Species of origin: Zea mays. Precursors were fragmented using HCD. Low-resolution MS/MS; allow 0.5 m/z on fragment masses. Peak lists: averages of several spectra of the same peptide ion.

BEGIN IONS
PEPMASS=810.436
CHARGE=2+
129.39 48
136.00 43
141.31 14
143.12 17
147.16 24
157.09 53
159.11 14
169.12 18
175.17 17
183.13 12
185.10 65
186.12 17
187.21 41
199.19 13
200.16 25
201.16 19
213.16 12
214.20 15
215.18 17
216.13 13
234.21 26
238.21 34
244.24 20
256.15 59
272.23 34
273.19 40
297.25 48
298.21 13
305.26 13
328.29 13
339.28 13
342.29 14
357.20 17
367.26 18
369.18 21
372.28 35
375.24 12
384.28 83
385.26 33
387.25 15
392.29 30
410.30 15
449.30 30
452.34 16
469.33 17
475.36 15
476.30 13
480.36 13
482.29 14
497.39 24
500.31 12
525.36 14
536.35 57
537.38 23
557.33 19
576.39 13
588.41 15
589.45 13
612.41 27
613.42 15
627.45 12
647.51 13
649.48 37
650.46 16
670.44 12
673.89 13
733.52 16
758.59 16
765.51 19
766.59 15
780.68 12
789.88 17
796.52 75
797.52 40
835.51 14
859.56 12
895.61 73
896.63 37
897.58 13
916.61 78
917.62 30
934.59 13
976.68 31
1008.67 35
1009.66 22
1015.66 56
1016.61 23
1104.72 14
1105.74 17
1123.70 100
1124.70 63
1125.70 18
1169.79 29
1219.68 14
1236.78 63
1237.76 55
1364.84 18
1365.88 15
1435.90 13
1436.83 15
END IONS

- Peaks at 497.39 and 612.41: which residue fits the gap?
  The difference is 115.02, which corresponds to aspartate (D), residue mass 115.03.

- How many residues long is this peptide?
  Residues: 16.

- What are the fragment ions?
  147.16 is y1 +K, 234.21 is y2 +S, 305.26 is y3 +A, 392.29 is y4 +S, 449.30 is y5 +G, 536.35 is y6 +S, 649.48 is y7 +L, 796.52 is y8 +F, 895.61 is y9 +V, 1008.67 is y10 +I, 1123.70 is y11 +D, 1236.78 is y12 +I, 1364.84 is y13 +Q, 1435.90 is y14 +A, 185.10 is b2 +SP, 256.15 is b3 +A, 384.28 is b4 +Q, 497.39 is b5 +I, 612.41 is b6 +D, 375.24 is y4-NH3, 238.21 is b3-H2O, 367.26 is b4-NH3, 480.36 is b5-NH3, 157.09 is a2, 469.33 is a5, 537.38 is y6 13C, 650.46 is y7 13C, 797.52 is y8 13C, 896.63 is y9 13C, 1009.66 is y10 13C, 1124.70 is y11 13C, 1237.76 is y12 13C, 1365.88 is y13 13C

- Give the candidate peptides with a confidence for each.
  SPAQIDIVFLSGSASK 99%

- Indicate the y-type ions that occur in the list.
  y1, y2, y3, y4, y5, y6, y7, y8, y9, y10, y11, y12, y13 and y14.

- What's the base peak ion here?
  m/z 1123.70: y11, the last 11 residues (DIVFLSGSASK), charge 1+.